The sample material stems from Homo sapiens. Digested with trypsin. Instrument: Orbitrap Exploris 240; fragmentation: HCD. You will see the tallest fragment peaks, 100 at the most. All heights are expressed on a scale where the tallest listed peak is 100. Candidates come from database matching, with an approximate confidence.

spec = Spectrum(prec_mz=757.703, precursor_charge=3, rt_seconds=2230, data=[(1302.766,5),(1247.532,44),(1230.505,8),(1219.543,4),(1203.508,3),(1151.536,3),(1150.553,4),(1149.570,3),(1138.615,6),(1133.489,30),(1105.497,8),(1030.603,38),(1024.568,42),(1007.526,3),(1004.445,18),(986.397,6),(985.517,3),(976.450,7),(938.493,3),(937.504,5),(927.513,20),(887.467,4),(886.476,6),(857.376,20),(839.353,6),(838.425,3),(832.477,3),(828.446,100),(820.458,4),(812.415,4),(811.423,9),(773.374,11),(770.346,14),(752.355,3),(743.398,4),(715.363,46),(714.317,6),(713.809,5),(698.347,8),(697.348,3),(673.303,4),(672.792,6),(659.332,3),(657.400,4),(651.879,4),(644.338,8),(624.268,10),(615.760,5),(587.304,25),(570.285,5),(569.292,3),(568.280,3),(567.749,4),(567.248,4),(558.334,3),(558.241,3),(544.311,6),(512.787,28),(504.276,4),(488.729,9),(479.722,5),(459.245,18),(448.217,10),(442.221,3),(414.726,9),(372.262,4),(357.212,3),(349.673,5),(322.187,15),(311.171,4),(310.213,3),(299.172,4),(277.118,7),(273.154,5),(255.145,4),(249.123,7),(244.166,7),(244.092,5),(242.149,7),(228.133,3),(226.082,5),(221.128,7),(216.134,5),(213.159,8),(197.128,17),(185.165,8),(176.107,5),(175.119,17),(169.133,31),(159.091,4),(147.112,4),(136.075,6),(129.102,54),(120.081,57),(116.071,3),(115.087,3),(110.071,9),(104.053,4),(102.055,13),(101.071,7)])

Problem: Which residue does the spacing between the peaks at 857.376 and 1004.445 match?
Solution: Here the gap is 147.069, a match for phenylalanine (F) with its residue mass of 147.068.

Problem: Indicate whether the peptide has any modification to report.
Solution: No, none.

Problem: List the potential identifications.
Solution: FTYRSDSFENPVLQQHFR
Posterior probability: 0.99
Lower-ranked matches: none

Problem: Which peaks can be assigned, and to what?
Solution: y6 = 828.446, imm(F) = 120.081, y5 = 715.363, b10 = 1247.532, y8 = 1024.568, int. PV-CO = 169.133, b9 = 1133.489, y8^2 = 512.787, y4 = 587.304, b7 = 857.376, y7 = 927.513, b8 = 1004.445, y3 = 459.245, y1 = 175.119, int. PV = 197.128, y2 = 322.187, b6 = 770.346, imm(E) = 102.055, b10^2 = 624.268, y6^2 = 414.726, y6-NH3 = 811.423, imm(H) = 110.071, int. VL-CO = 185.165, a9 = 1105.497, b10-NH3 = 1230.505, int. VL = 213.159, b2 = 249.123, a8 = 976.450, int. LQ = 242.149, a2 = 221.128, int. FE = 277.118, imm(Q) = 101.071, imm(Y) = 136.075, y9 = 1138.615, b12-NH3^2 iso1 = 714.317, b11^2 = 672.792, int. EN = 244.092, b12-NH3^2 = 713.809, y5-NH3^2 = 349.673, int. EN-H2O = 226.082, b10-NH3^2 = 615.760, a10 = 1219.543, int. NPV = 311.171, b9^2 iso1 = 567.749, y8-NH3^2 = 504.276, b9^2 = 567.248, y3-NH3 = 442.221, b9-H2O^2 = 558.241, int. PVL = 310.213, y4-H2O = 569.292

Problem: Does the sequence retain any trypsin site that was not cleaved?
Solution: 1, namely after R4.

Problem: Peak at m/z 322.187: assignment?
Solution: The ion y2 accounts for m/z 322.187: the last 2 residues (FR), charge 1+.

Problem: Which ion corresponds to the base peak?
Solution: At m/z 828.446 the ion is y6, which denotes the last 6 residues (LQQHFR), charge 1+.

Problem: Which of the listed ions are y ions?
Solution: y1, y2, y3, y4, y5, y6, y7, y8 and y9.